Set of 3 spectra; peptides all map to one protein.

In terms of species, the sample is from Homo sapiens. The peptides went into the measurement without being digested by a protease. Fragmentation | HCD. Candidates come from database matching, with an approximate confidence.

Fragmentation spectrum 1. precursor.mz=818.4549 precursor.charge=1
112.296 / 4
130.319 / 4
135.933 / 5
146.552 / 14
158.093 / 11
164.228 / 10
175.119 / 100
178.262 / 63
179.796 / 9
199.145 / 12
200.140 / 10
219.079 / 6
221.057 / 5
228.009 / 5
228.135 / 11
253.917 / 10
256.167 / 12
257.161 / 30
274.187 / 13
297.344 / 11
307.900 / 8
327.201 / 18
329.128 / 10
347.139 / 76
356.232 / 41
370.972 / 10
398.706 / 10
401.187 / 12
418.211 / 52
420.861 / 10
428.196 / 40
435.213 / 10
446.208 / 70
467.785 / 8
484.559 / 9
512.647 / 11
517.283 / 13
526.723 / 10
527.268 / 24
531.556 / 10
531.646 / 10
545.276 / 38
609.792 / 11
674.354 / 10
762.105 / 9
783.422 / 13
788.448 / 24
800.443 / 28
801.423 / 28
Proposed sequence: SMAGVVVR
Match probability: 0.98
Peak annotations: {"175.119": "y(1)", "274.187": "y(2)", "219.079": "b(2)", "347.139": "b(4)", "446.208": "b(5)", "545.276": "b(6)", "329.128": "b(4)-H2O", "428.196": "b(5)-H2O", "527.268": "b(6)-H2O", "418.211": "a(5)", "517.283": "a(6)", "800.443": "precursor-H2O", "801.423": "precursor-NH3", "199.145": "internal VV", "228.135": "internal AGV", "256.167": "internal GVV", "327.201": "internal AGVV"}

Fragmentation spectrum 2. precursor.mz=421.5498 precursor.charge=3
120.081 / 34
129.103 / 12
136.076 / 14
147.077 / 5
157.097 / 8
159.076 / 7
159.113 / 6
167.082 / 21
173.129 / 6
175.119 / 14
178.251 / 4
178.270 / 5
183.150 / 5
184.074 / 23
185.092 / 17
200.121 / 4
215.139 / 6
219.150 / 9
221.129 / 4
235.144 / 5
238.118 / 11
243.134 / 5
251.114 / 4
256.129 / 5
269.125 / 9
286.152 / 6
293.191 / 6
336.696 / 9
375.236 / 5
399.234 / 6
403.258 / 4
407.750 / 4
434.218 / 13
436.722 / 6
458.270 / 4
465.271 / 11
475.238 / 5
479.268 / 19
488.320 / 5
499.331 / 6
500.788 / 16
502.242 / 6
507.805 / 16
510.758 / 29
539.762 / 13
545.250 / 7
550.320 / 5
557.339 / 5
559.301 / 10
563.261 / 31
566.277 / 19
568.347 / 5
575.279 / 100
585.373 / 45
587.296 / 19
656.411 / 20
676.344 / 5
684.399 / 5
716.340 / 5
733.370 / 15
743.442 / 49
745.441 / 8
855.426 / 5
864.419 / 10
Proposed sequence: LERMGLERMGA
Match probability: 0.99
Peak annotations: {"147.077": "y(2)", "434.218": "y(4)", "563.261": "y(5)", "676.344": "y(6)", "733.370": "y(7)", "510.758": "y(9)++", "575.279": "y(10)++", "243.134": "b(2)", "399.234": "b(3)", "200.121": "b(3)++", "587.296": "b(5)", "545.250": "y(5)-H2O", "716.340": "y(7)-NH3", "502.242": "y(9)-NH3++", "566.277": "y(10)-H2O++", "215.139": "a(2)", "559.301": "a(5)"}

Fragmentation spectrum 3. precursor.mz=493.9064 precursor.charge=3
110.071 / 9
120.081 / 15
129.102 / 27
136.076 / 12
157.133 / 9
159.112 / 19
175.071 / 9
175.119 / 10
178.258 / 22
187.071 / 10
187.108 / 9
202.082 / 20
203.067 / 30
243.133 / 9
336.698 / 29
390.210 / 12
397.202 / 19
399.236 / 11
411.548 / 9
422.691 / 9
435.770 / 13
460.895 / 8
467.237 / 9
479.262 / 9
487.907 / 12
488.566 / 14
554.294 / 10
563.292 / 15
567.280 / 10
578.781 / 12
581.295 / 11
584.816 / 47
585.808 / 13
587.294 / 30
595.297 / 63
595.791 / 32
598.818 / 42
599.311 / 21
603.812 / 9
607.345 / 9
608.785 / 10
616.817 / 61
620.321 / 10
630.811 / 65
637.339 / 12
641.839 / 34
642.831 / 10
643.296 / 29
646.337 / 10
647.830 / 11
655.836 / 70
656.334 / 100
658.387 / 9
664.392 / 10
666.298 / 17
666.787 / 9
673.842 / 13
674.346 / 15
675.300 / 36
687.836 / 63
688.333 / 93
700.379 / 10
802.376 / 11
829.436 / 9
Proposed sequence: LERMGLERM(ox)GANS
Match probability: 0.99
Peak annotations: {"243.133": "b(2)", "399.236": "b(3)", "587.294": "b(5)", "700.379": "b(6)", "829.436": "b(7)", "595.297": "b(10)++", "630.811": "b(11)++", "687.836": "b(12)++", "202.082": "y(2)-H2O", "203.067": "y(2)-NH3", "675.300": "y(12)-NH3++", "487.907": "precursor-H2O+++", "688.333": "b(12)++ 13C"}

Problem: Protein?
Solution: Heterogeneous nuclear ribonucleoprotein M (HNRNPM, P52272).

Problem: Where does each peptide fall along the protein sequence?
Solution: SMAGVVVR (225-232), LERMGLERMGA (563-573), LERMGLERMGANS (563-575).

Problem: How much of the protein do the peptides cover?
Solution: 21 of 730 residues; coverage 3%.